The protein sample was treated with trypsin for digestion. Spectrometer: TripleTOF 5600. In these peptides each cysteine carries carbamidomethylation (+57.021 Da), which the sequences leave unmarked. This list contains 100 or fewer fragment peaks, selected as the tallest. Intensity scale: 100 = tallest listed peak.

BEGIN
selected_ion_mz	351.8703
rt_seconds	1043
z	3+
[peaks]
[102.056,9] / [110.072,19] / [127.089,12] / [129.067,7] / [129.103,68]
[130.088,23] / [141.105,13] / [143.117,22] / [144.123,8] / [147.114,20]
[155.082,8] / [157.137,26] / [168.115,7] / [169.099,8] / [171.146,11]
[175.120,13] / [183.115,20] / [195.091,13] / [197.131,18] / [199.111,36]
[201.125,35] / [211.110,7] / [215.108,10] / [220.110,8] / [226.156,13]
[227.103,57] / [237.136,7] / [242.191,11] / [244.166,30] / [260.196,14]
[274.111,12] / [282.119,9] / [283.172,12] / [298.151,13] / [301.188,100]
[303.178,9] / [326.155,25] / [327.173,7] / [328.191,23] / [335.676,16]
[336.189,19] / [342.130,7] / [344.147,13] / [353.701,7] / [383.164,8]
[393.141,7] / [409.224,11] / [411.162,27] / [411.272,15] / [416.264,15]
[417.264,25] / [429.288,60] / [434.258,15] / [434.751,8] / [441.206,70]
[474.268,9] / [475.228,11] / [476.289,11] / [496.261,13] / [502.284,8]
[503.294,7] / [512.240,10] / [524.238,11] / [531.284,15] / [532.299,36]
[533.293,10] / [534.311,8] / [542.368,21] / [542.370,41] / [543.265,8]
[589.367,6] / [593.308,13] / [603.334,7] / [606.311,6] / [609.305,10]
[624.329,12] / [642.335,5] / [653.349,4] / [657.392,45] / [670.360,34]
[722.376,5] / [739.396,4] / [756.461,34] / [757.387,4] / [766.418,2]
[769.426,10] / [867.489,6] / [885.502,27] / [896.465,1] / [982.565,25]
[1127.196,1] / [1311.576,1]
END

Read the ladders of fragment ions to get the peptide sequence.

The precursor at m/z 351.8703 with charge 3+ has a neutral mass of 1052.589 Da.

y ions, from the C-terminus, starting at water plus a proton (19.018):
y1 147.114: +128.096 = K
y2 244.166: +97.052 = P
y3 301.188: +57.022 = G
y4 429.288: +128.100 = K
y5 542.368: +113.080 = L/I
y6 657.392: +115.024 = D
y7 756.461: +99.069 = V
y8 885.502: +129.041 = E
y9 982.565: +97.063 = P
Going from the last y ion to the whole peptide (MH+): 71.03 = A

Reading the b ions from the N-terminus, with a proton (1.007) as the start:
b2 169.099: +168.092 = possibly A + P
b(n) 512.240: +343.141 = an unread stretch

The spectrum is assigned to APEVDLKGPK, calculated mass 1052.587 Da. The mass differences alone cannot distinguish L from I.

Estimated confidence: firm, 99%
Fragment annotation: 301.188 = y(3); 129.103 = y(1)-H2O; 429.288 = y(4); 657.392 = y(6); 756.461 = y(7); 244.166 = y(2); 885.502 = y(8); 982.565 = y(9); 328.191 = y(9)³⁺; 130.088 = y(1)-NH3; 542.368 = y(5); 147.114 = y(1); 434.258 = y(8)-H2O²⁺; 411.272 = y(4)-H2O; 344.147 = int EVD; 141.105 = a(2); 226.156 = y(2)-H2O; 512.240 = b(5); 102.056 = imm E; 169.099 = b(2); 867.489 = y(8)-H2O